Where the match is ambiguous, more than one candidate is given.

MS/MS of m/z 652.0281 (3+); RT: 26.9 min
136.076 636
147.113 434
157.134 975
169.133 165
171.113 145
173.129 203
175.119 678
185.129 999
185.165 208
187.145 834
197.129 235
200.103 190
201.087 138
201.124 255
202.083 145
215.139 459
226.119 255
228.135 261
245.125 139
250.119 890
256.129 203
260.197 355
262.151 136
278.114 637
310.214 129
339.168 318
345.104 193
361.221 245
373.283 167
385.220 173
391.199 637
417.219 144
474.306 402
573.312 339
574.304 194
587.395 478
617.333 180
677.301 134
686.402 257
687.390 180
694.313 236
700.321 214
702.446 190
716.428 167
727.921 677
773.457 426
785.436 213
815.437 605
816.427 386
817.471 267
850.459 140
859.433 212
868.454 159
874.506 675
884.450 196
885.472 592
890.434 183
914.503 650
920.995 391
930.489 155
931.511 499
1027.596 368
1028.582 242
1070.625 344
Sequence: LAAEDIRDPVTGEIIVSR - secure, 99%
Theoretical neutral mass: 1953.0531 Da
Matched intensity: 36%
Organism: Nitrospira moscoviensis
Measured neutral mass: 1953.062 Da
Order not fixed by the main ion series: A3-E4, I6-R7, P9-V10
Annotation:
157.134	a2
175.119	y1
185.129	b2
245.125	y2-NH3
262.151	y2
361.221	y3
385.220	b7++
474.306	y4
587.395	y5
716.428	y6
727.921	y13++
773.457	y7
785.436	y14++
874.506	y8
884.450	b8
885.472	y16++
920.995	y17++
1070.625	y10
Another precursor seems to contribute: NYLVELGVGANR/2 at m/z 652.85, with b2 278.114, b3 391.199, y4 417.219, y6 573.312, y7 686.402, y8 815.437, y9 914.503, y10 1027.596

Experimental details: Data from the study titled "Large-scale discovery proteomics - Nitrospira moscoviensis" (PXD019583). Species sampled: Nitrospira moscoviensis. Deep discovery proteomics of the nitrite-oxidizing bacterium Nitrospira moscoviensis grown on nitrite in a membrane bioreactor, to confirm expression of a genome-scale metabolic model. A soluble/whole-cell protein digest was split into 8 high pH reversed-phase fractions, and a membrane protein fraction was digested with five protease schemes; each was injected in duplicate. The proteins were cleaved with trypsin. MS instrument: Q Exactive.